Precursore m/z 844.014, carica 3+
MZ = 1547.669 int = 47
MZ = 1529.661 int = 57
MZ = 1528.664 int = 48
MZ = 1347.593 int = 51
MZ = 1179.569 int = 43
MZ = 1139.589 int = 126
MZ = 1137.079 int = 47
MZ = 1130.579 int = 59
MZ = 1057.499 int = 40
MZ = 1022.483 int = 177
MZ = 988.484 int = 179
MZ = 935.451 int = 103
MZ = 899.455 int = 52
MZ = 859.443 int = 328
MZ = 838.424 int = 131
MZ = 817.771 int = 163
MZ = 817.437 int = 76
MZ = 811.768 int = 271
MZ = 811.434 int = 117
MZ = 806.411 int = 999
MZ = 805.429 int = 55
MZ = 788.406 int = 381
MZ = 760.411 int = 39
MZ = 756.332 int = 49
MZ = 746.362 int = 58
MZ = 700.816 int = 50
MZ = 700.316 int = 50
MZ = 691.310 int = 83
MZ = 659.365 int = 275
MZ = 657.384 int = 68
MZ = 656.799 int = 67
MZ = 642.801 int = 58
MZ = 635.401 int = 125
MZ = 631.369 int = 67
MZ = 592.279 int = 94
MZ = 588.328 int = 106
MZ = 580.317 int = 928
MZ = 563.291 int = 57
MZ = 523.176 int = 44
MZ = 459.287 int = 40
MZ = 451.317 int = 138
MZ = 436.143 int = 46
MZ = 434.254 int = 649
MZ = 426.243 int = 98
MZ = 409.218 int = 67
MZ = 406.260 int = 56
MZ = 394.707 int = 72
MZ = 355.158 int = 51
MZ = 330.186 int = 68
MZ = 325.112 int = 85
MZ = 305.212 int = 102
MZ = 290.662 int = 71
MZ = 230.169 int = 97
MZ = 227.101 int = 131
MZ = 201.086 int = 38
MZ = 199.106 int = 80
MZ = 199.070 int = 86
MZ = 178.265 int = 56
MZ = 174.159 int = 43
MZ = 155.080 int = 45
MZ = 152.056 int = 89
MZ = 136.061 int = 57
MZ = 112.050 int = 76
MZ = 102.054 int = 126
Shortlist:
1. [TMTpro]-EPGAEAES[Phospho]GS[Phospho]ESEPEPGPGPR (90%)
Mods: a TMTpro tag on the N-terminus, phosphorylation on S8 and phosphorylation on S10
Monoisotopic mass: 2529.0270 Da
Bonds covered: 11 of 20
Measured neutral mass: 2529.020 Da
Residues the ladder does not order: P2-G3, S8-E11, P14-E15, P16-G17, P18-R21
Fragment ions:
MZ = 1547.669 int = 47 label = ?
MZ = 1529.661 int = 57 label = ?
MZ = 1528.664 int = 48 label = ?
MZ = 1347.593 int = 51 label = ?
MZ = 1179.569 int = 43 label = ?
MZ = 1139.589 int = 126 label = ?
MZ = 1137.079 int = 47 label = ?
MZ = 1130.579 int = 59 label = ?
MZ = 1057.499 int = 40 label = b8-H3PO4
MZ = 1022.483 int = 177 label = y10
MZ = 988.484 int = 179 label = b7
MZ = 935.451 int = 103 label = y9
MZ = 899.455 int = 52 label = ?
MZ = 859.443 int = 328 label = b6
MZ = 838.424 int = 131 label = ?
MZ = 817.771 int = 163 label = ?
MZ = 817.437 int = 76 label = ?
MZ = 811.768 int = 271 label = ?
MZ = 811.434 int = 117 label = ?
MZ = 806.411 int = 999 label = y8
MZ = 805.429 int = 55 label = ?
MZ = 788.406 int = 381 label = b5
MZ = 760.411 int = 39 label = a5
MZ = 756.332 int = 49 label = ?
MZ = 746.362 int = 58 label = ?
MZ = 700.816 int = 50 label = ?
MZ = 700.316 int = 50 label = ?
MZ = 691.310 int = 83 label = ?
MZ = 659.365 int = 275 label = b4
MZ = 657.384 int = 68 label = ?
MZ = 656.799 int = 67 label = ?
MZ = 642.801 int = 58 label = ?
MZ = 635.401 int = 125 label = ?
MZ = 631.369 int = 67 label = a4
MZ = 592.279 int = 94 label = ?
MZ = 588.328 int = 106 label = b3
MZ = 580.317 int = 928 label = y6
MZ = 563.291 int = 57 label = y6-NH3
MZ = 523.176 int = 44 label = ?
MZ = 459.287 int = 40 label = ?
MZ = 451.317 int = 138 label = ?
MZ = 436.143 int = 46 label = ?
MZ = 434.254 int = 649 label = b1
MZ = 426.243 int = 98 label = y4
MZ = 409.218 int = 67 label = y4-NH3
MZ = 406.260 int = 56 label = a1
MZ = 394.707 int = 72 label = y8-H2O++
MZ = 355.158 int = 51 label = int PGAE
MZ = 330.186 int = 68 label = ?
MZ = 325.112 int = 85 label = ?
MZ = 305.212 int = 102 label = whole tag
MZ = 290.662 int = 71 label = y6++
MZ = 230.169 int = 97 label = ?
MZ = 227.101 int = 131 label = int EP
MZ = 201.086 int = 38 label = int AE
MZ = 199.106 int = 80 label = int EP-CO
MZ = 199.070 int = 86 label = ?
MZ = 178.265 int = 56 label = ?
MZ = 174.159 int = 43 label = ?
MZ = 155.080 int = 45 label = int PG
MZ = 152.056 int = 89 label = ?
MZ = 136.061 int = 57 label = ?
MZ = 112.050 int = 76 label = ?
MZ = 102.054 int = 126 label = E immonium

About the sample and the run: Digest: trypsin. Fragment ions were generated by HCD.